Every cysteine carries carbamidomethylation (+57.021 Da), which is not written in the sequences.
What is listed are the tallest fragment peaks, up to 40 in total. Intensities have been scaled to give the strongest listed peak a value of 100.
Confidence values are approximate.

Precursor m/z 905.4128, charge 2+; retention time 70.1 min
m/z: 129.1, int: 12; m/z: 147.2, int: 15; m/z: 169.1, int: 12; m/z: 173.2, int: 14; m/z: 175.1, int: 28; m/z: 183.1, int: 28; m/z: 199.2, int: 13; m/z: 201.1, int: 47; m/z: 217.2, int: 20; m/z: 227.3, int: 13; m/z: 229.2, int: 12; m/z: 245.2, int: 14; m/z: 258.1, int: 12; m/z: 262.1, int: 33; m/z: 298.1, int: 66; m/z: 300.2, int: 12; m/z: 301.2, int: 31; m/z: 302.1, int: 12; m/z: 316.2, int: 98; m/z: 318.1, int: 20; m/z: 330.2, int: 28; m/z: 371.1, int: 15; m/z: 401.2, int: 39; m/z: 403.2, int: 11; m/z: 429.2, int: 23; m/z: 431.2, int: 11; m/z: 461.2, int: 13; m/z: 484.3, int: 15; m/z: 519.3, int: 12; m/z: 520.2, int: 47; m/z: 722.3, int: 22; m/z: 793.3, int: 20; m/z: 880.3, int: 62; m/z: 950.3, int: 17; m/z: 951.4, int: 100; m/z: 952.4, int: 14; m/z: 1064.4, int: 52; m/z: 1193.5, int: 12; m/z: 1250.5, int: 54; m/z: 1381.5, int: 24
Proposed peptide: VTDIMGEIASASDEQ(deam)SR 0.95
Mass error: +0.7 ppm | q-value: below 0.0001 | Observed mass: 1808.811 Da | Residues the ladder does not order: V1-T2, S12-D13, E14-Q15
Peak annotations:
m/z 951.4: y9
m/z 316.2: b3
m/z 298.1: b3-H2O
m/z 880.3: y8
m/z 1250.5: y12
m/z 1064.4: y10
m/z 201.1: b2
m/z 520.2: y4
m/z 401.2: a4
m/z 262.1: y2
m/z 183.1: b2-H2O
m/z 175.1: y1
m/z 1381.5: y13
m/z 429.2: b4
m/z 722.3: y6
m/z 793.3: y7
m/z 245.2: y2-NH3
m/z 173.2: a2
m/z 952.4: y9 M+1
m/z 1193.5: y11

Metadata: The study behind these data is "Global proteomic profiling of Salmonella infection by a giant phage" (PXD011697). Sample source (organism): Salmonella phage SPN3US. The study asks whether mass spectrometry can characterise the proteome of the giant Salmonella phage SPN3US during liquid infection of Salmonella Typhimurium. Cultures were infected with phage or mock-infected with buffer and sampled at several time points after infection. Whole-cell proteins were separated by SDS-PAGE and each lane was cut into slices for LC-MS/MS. The sample: material: cells; medium: M9CA medium with glucose. Proteolysis: trypsin. Recorded on Orbitrap Fusion Lumos. Fragment m/z values are accurate only to about 0.5.